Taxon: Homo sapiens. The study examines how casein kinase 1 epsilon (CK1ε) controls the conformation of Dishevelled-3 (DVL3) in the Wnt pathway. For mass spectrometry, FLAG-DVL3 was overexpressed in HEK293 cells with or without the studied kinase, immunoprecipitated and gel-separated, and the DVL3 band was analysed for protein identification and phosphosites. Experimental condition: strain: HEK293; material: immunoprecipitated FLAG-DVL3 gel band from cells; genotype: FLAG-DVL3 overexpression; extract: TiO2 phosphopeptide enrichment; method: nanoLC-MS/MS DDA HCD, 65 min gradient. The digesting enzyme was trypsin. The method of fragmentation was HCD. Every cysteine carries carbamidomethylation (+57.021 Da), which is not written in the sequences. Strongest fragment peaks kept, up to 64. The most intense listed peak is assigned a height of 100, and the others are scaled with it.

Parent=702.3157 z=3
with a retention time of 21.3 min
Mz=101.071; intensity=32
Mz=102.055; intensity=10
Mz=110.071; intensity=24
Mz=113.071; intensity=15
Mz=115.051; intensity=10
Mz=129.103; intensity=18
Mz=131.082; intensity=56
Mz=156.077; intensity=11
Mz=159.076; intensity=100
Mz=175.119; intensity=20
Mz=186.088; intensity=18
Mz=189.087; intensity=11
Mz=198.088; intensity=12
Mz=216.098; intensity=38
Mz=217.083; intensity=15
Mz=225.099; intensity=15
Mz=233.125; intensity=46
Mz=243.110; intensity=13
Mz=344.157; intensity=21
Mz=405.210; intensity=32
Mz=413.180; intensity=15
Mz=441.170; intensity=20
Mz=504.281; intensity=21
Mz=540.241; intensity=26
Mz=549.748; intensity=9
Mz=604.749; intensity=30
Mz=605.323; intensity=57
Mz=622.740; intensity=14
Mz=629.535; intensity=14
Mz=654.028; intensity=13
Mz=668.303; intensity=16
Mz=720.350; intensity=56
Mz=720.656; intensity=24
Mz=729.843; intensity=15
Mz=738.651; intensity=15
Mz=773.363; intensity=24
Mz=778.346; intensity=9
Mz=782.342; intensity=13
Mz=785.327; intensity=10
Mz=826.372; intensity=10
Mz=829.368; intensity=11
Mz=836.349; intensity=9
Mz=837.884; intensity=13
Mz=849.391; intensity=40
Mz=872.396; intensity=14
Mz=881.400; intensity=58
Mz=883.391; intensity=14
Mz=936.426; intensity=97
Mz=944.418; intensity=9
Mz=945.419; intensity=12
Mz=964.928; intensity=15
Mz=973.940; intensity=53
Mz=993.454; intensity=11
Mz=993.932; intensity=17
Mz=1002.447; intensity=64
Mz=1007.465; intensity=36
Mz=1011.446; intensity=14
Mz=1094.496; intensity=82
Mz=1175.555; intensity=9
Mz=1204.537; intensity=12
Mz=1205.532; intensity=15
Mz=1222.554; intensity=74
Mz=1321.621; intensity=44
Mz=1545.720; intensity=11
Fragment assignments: y1 175.119, y3 405.210, y4 504.281, y5 605.323, y6 720.350, y7 849.391, y8 936.426, y9 1007.465, y10 1094.496, y11 1222.554, y12 1321.621, y13++ 729.843, y14 1545.720, y14++ 773.363, y15++ 837.884, y16++ 881.400, y17++ 945.419, y18++ 973.940, y19++ 1002.447, b2 159.076, b3 216.098, b4 344.157, b9 883.391, b10 1011.446, b11++ 549.748, y11-H2O 1204.537, y11-NH3 1205.532, y15-NH3++ 829.368, y16-H2O++ 872.396, y18-H2O++ 964.928, y19-NH3++ 993.932, b3-H2O 198.088, b5-H2O 413.180, a2 131.082, int GG 115.051, int GQ 186.088, int SE-CO 189.087, int SE 217.083, int SH 225.099, int GGQ 243.110, int SESH 441.170, immonium Q 101.071, immonium E 102.055, immonium H 110.071
ID: TGGQSESHVQSASEDTVTER (firm, 99%)
PTMs: none
Molecular formula: C82H133N27O38
Source protein: tRNA (guanine(27)-N(2))-dimethyltransferase (TRMT1L, Q7Z2T5)
Protein's organism: Homo sapiens
Observed mass: 2103.925 Da
Peptide ends: one end was not made by the enzyme